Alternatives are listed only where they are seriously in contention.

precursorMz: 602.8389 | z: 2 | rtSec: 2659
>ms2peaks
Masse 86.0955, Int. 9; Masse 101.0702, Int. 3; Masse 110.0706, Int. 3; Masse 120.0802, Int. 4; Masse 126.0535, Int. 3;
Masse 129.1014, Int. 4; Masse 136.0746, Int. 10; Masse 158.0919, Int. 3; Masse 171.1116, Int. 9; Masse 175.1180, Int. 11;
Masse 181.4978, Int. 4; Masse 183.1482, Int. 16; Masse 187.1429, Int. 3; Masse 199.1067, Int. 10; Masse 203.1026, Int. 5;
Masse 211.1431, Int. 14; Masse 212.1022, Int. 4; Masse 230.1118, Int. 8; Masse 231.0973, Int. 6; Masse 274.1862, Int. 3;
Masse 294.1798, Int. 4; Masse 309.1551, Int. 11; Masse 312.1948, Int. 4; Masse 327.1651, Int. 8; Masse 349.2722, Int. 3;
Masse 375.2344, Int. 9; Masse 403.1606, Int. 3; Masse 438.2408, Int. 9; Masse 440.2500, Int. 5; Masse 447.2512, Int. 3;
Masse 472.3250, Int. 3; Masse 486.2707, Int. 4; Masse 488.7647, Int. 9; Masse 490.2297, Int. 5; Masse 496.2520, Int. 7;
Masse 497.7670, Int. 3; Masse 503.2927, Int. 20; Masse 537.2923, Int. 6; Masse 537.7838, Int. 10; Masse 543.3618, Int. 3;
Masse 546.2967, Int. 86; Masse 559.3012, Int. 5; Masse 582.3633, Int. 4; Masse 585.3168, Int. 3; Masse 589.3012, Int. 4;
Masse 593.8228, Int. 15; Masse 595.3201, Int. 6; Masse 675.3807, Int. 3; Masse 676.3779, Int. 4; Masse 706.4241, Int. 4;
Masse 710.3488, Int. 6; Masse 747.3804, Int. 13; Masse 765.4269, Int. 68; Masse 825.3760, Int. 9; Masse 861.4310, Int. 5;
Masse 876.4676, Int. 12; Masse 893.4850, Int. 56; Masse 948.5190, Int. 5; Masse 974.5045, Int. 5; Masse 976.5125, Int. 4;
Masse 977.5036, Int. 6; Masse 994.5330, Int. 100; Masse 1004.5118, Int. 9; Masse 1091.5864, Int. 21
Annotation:
994.53  y8+
546.30  y9++
765.43  y6+
893.49  y7+
1091.59  y9+
503.29  y4+
183.15  a2+
211.14  b2+
876.47  y7-NH3+
175.12  y1+
309.16  PTQ-H2O internal
537.78  y9-NH3++
136.07  Imm-Y
199.11  PT internal
86.10  Imm-L/I
375.23  y3+
171.11  PT-CO internal
438.24  y7-H2O++
488.76  y8-H2O++
230.11  TQ internal
327.17  PTQ internal
537.29  y9-H2O++
977.50  y8-NH3+
490.23  PTQY internal
440.25  b4+
976.51  y8-H2O+
589.30  PTQYV internal
486.27  y4-NH3+
212.10  TQ-H2O internal
312.19  b3+
294.18  b3-H2O+
447.25  y7++
101.07  Imm-Q
497.77  y8++
274.19  y2+
158.09  y1-NH3+
Best candidate: LPTQYVQTVR (confidence 99%)
Chemical formula: C54H89N15O16
Mass error: +1.7 ppm
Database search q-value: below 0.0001
Protein match: Aminopeptidase n, putative (TGME49_224460, S8EU57)
Location: 681-690
Species: Toxoplasma gondii

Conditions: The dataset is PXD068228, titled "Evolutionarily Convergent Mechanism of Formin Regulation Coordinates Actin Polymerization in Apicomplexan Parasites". Material from Toxoplasma gondii ME49 was analysed. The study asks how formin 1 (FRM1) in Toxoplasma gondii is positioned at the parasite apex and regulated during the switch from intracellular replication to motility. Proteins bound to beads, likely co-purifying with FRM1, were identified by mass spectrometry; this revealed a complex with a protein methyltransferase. Recorded for this sample: strain: ME49; extract: in-gel tryptic digest. Proteolysis was carried out with trypsin. Data were collected on Orbitrap Eclipse.